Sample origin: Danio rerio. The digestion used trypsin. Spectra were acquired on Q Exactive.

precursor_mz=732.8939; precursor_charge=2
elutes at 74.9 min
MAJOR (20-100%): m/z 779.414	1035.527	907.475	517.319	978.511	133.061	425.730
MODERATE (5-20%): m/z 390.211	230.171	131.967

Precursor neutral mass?
Take the m/z, subtract 1.00728, multiply what remains by 2, and you get 1463.773 Da.

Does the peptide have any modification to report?
Yes, the following: a TMT 6/10/11-plex tag on the N-terminus.

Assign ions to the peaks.
133.061  y1
517.319  b3
779.414  b5
907.475  b7
978.511  b8
1035.527  b9
230.171  whole tag

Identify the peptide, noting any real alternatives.
[TMT6plex]-SSIFDAGAGIALN [firm]

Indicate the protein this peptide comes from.
Glyceraldehyde-3-phosphate dehydrogenase (gapdh, Q5XJ10), residues 290 to 302.